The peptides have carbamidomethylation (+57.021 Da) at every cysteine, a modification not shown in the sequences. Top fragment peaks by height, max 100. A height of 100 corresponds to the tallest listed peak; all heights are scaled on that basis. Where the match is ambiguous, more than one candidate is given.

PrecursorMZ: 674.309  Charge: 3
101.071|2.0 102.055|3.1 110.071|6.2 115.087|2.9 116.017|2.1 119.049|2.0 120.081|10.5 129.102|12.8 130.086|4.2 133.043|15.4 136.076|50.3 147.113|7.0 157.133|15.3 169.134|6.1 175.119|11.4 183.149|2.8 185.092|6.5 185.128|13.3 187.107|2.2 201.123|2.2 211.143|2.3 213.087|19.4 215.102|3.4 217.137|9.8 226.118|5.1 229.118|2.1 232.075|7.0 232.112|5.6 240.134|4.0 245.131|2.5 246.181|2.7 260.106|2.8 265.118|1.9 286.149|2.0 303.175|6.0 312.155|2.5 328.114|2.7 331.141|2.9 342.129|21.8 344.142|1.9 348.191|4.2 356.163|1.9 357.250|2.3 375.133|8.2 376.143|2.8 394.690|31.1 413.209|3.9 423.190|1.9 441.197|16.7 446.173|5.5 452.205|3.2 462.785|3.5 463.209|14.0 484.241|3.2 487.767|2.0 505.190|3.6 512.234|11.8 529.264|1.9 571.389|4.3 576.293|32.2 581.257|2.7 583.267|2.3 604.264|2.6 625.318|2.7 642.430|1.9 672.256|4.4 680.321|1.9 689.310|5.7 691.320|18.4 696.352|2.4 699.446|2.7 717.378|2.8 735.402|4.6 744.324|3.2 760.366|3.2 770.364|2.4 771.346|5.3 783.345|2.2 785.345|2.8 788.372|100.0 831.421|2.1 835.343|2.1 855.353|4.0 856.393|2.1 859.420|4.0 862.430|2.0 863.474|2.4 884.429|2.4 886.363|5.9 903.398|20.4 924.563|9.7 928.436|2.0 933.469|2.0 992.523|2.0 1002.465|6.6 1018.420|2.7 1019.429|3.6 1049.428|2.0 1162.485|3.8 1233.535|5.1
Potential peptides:
- ALYPDEVACVDPDICQR - almost certain, 99%
Mods: only the fixed ones
Monoisotopic mass: 2019.9030 Da
Intensity explained: 72%
Backbone bonds with an ion: 13 of 16
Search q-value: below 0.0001
Measured neutral mass: 2019.905 Da
Stretches of unproven order: A1-L2, P4-E6
Ions assigned: {"175.119": "y1", "303.175": "y2", "463.209": "y3", "576.293": "y4", "691.320": "y5", "394.690": "y6²⁺", "903.398": "y7", "452.205": "y7²⁺", "1002.465": "y8", "1162.485": "y9", "185.128": "b2", "348.191": "b3", "689.310": "b6", "788.372": "b7", "859.420": "b8", "1233.535": "b11", "286.149": "y2-NH3", "771.346": "y6-NH3", "886.363": "y7-NH3", "770.364": "b7-H2O", "157.133": "a2", "831.421": "a8", "185.092": "internal PD-CO", "187.107": "internal VD-CO", "201.123": "internal EV-CO", "213.087": "internal PD", "215.102": "internal VD", "229.118": "internal EV", "232.075": "internal AC", "232.112": "internal CV-CO", "260.106": "internal CV", "312.155": "internal VDP", "328.114": "internal DPD", "331.141": "internal VAC", "342.129": "internal PDE", "375.133": "internal CVD", "441.197": "internal PDEV", "446.173": "internal ACVD", "505.190": "internal YPDE", "512.234": "internal PDEVA", "101.071": "imm Q", "102.055": "imm E", "133.043": "imm C(cam)", "136.076": "imm Y"}
Further peaks fit a co-eluting peptide: HAM[Oxidation]NLEAVNTYEGTHDIHALILGR/4 at m/z 673.59, with y5 571.389, b5 583.267, y6 642.430, b7 783.345

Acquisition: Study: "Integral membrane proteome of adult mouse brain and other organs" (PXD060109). The sample was obtained from Mus musculus. Peptides were generated by digestion with trypsin.